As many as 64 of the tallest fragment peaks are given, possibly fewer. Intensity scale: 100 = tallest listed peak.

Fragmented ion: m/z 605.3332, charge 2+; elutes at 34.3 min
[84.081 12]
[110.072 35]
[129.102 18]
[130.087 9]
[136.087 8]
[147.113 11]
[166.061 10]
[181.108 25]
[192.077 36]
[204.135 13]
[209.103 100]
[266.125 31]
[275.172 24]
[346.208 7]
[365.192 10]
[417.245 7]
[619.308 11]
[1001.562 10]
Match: AHGVLLSDAAAGK [confident, 99%]
PTMs: none
Molecular formula: C52H88N16O17
Monoisotopic mass: 1208.6513 Da
Share of listed intensity explained: 86%
Observed mass: 1208.652 Da
Order taken from the database: A1-H2, S7-D8
Explained peaks:
209.103 → b2
110.072 → immonium H
266.125 → b3
181.108 → a2
275.172 → y3
129.102 → y1-18
204.135 → y2
84.081 → immonium K-17
147.113 → y1
619.308 → y7
365.192 → b4
1001.562 → y11
130.087 → y1-17
346.208 → y4
417.245 → y5

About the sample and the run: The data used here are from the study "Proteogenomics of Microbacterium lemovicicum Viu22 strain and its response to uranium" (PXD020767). Source organism: Microbacterium sp. LEw-1055. Conditions of this sample: strain: Viu22. Proteins were cut into peptides with trypsin. For these measurements the instrument was Q Exactive HF.